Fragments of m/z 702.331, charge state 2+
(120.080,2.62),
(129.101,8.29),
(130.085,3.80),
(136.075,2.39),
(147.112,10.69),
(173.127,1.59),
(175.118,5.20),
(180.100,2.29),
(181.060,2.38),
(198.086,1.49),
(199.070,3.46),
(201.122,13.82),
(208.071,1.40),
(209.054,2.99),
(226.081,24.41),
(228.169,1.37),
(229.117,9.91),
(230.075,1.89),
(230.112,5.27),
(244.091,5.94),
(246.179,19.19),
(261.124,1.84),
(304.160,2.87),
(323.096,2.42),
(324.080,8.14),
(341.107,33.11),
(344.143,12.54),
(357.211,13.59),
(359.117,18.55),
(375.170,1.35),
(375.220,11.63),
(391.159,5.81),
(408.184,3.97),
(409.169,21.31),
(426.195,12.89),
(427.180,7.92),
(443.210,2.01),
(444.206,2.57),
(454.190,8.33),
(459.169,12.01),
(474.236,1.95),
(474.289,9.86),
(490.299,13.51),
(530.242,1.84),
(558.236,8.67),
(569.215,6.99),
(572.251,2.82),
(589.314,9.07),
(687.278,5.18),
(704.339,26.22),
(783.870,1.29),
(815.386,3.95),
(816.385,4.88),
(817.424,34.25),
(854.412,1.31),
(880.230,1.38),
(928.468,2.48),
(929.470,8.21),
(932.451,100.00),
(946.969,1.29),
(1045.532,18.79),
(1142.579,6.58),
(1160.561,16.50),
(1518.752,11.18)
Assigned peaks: 932.451 = y(8); 817.424 = y(7); 341.107 = b(3)-H2O; 704.339 = y(6); 226.081 = b(2)-H2O; 246.179 = y(2); 1045.532 = y(9); 359.117 = b(3); 1160.561 = y(10); 201.122 = internal DI-CO; 357.211 = y(3)-H2O; 344.143 = internal DID; 459.169 = internal DLDD; 375.220 = y(3); 147.112 = y(1); 229.117 = internal DI; 474.289 = y(4); 589.314 = y(5); 454.190 = b(4)-H2O; 129.101 = y(1)-H2O; 569.215 = b(5)-H2O; 244.091 = b(2); 130.085 = y(1)-NH3; 443.210 = internal LDDV; 230.075 = internal ND; 228.169 = y(2)-H2O
Suggested sequence: ENDIDLDDVEVK
How sure: secure, 99%
Runners-up: none found
Mods: none | Backbone bonds with an ion: 10 of 11 | Order not fixed by the main ion series: E1-N2

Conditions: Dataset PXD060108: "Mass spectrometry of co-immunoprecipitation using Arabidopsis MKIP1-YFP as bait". Taxonomy: Arabidopsis thaliana. Sample conditions: strain: Col-0; extract: anti-YFP co-immunoprecipitate. Proteins were cut into peptides with trypsin. Acquired on Q Exactive. Multiply charged fragments may be listed at their singly charged m/z, since the data were charge-deconvoluted.